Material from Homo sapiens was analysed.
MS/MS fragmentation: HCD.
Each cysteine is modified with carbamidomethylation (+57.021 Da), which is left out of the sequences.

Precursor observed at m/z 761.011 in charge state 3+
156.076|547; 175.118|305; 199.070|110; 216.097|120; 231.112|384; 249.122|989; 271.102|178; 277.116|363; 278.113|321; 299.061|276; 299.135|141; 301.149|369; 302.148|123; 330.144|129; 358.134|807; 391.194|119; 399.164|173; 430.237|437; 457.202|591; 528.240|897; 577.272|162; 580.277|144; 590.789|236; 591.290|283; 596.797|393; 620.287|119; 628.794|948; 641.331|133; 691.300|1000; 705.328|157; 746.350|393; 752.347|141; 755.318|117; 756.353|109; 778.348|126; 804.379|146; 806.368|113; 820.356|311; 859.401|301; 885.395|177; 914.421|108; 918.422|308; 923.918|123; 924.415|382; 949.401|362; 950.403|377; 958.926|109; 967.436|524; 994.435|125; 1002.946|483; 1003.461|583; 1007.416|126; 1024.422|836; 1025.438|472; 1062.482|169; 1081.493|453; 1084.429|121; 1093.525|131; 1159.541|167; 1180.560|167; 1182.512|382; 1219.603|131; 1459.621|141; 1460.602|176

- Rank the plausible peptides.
  EFASENTNHAVYNLYAVSN[Deamidated]H
Chance of being right: 0.99

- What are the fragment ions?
  y(1) (156.076); y(2) (271.102); y(3) (358.134); y(4) (457.202); y(5) (528.240); y(6) (691.300); y(7) (804.379); y(8) (918.422); y(9) (1081.493); y(10) (1180.560); y(10)++ (590.789); y(15)++ (859.401); y(16)++ (923.918); y(17)++ (967.436); y(18)++ (1002.946); b(2) (277.116); y(17)-NH3++ (958.926); y(18)-NH3++ (994.435); b(3)-H2O (330.144); b(10)-NH3 (1084.429); b(11)-H2O (1182.512); b(13)-H2O (1459.621); b(13)-NH3 (1460.602); a(2) (249.122); int. NT (216.097); int. YN (278.113); int. YNL (391.194); y(10)++ isotope (591.290)

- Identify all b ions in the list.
  b2.